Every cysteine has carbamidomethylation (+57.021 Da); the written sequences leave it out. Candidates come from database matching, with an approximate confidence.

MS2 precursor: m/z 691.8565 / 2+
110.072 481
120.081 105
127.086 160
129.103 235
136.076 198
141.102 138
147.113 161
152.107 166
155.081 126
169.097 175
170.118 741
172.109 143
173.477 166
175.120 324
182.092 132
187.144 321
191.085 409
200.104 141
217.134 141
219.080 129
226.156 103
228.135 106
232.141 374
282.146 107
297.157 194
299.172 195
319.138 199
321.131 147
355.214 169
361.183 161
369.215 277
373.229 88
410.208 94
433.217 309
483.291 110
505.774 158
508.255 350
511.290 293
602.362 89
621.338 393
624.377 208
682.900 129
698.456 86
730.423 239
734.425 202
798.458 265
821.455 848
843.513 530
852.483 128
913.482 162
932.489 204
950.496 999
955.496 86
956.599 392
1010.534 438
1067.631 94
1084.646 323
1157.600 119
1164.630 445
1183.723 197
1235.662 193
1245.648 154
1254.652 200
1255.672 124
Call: M[+15.9949]AK[+86.0368]ESLLFEGR 0.90
Formula: C60H99N15O20S
Theoretical neutral mass: 1381.6912 Da
Intensity explained: 38%
Bond coverage: 10 of 10
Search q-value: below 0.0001
Protein: Hexokinase-1 (Hk1, P17710)
Residues: 369-379
Species: Mus musculus
Neutral mass: 1381.698 Da
Order not fixed by the main ion series: none
Labelled peaks:
m/z 175.120: y1
m/z 232.141: y2
m/z 361.183: y3
m/z 508.255: y4
m/z 621.338: y5
m/z 734.425: y6
m/z 821.455: y7
m/z 950.496: y8
m/z 1164.630: y9
m/z 1235.662: y10
m/z 219.080: b2
m/z 433.217: b3
m/z 932.489: y8-H2O
m/z 155.081: b2-CH4SO
m/z 369.215: b3-CH4SO
m/z 191.085: a2
m/z 120.081: imm(F)

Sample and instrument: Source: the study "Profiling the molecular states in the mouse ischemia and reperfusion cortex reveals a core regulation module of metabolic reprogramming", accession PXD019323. Sample organism: Mus musculus. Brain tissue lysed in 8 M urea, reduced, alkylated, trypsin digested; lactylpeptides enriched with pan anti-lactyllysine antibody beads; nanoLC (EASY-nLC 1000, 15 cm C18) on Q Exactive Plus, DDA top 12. For digestion, trypsin was used. Mass spectrometer: Q Exactive Plus. Fragmentation method: HCD.